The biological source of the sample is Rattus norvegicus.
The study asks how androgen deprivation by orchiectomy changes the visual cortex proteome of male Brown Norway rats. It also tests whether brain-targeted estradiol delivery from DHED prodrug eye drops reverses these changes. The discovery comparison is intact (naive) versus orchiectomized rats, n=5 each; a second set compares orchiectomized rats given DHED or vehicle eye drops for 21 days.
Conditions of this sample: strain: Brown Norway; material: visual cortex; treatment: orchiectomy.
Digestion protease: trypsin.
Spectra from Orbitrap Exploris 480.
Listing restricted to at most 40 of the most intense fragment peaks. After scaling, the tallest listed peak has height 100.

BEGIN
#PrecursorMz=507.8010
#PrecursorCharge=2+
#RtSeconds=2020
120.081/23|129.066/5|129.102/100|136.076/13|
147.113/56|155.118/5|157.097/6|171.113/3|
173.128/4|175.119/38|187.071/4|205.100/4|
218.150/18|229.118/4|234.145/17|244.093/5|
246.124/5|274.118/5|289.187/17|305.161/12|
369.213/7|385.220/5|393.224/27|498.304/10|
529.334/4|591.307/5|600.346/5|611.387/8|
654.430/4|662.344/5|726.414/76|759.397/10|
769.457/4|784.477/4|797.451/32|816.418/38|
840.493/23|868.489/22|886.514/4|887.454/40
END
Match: RVELLDAAK 99%
Theoretical neutral mass: 1013.5869 Da | Mass error: +0.5 ppm | Precursor neutral mass: 1013.587 Da | Stretches of unproven order: R1-E3
Fragment ions:
147.113	y(1)
218.150	y(2)
289.187	y(3)
385.220	b(3)
498.304	b(4)
611.387	b(5)
726.414	b(6)
797.451	b(7)
868.489	b(8)
129.102	y(1)-H2O
769.457	a(7)
840.493	a(8)
Probably mixed in: KAGPAWMVR, charge 2, m/z 508.28; its peaks: y(1) 175.119, y(4) 591.307, y(5) 662.344, y(6) 759.397, y(7) 816.418, y(8) 887.454